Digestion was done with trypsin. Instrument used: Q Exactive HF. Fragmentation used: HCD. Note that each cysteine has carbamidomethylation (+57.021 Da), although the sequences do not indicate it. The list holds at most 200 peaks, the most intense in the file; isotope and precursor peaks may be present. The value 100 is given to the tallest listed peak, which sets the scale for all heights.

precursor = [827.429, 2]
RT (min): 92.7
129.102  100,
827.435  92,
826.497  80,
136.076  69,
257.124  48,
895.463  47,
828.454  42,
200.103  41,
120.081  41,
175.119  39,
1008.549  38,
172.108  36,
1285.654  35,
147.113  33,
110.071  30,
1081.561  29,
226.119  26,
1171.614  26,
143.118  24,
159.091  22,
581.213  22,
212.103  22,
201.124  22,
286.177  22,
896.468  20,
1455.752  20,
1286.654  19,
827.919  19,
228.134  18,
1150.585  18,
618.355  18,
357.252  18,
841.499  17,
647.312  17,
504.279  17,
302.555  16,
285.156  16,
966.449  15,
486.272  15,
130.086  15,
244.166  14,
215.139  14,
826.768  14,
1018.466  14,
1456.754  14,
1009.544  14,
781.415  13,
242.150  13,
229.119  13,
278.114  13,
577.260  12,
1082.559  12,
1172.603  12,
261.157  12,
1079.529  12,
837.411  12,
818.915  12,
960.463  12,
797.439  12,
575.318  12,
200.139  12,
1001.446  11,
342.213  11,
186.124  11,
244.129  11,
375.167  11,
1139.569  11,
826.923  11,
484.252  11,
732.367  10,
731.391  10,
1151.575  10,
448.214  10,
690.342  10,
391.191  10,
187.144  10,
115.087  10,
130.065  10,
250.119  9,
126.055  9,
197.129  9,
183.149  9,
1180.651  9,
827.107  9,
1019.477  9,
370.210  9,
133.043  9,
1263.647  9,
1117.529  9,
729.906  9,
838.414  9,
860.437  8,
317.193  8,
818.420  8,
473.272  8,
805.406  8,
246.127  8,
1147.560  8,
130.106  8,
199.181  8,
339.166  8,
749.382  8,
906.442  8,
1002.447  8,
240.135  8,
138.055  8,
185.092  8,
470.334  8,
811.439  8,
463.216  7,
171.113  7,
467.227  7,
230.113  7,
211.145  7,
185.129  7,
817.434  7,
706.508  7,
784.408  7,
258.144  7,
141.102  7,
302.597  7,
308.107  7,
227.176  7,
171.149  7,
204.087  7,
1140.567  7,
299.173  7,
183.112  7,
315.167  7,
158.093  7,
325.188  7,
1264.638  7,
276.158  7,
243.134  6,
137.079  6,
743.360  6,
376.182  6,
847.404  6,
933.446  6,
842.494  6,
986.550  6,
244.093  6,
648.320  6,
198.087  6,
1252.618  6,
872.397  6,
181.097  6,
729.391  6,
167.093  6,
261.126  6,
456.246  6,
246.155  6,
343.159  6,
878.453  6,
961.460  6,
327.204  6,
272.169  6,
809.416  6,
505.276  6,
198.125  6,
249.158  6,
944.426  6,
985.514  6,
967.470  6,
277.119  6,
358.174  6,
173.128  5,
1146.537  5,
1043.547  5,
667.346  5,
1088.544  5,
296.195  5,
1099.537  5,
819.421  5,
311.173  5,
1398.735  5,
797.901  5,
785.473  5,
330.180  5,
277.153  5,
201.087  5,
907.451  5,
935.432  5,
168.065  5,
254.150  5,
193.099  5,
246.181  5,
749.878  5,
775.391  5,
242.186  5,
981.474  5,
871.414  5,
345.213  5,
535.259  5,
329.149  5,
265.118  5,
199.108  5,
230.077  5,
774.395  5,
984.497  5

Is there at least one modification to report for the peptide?
No.

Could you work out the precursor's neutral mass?
1652.843 Da, where the mass equals 2 times (m/z − 1.00728).

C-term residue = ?
K = lysine.

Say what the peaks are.
147.113 y1 +K, 261.157 y2 +N, 376.182 y3 +D, 463.216 y4 +S, 577.260 y5 +N, 690.342 y6 +I, 837.411 y7 +F, 966.449 y8 +E, 1079.529 y9 +L, 1150.585 y10 +A, 1263.647 y11 +L, 391.191 b3 +FDK, 504.279 b4 +L, 575.318 b5 +A, 817.434 b7 +LE, 129.102 y1-H2O, 130.086 y1-NH3, 244.129 y2-NH3, 358.174 y3-H2O, 486.272 b4-H2O, 818.420 precursor-H2O++, 818.915 precursor-NH3++, 120.081 imm. F, 130.106 y1-H2O isotope, 819.421 precursor-NH3++ isotope, 838.414 y7 isotope

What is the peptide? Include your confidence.
  FDKLALEFINSDNK, almost certain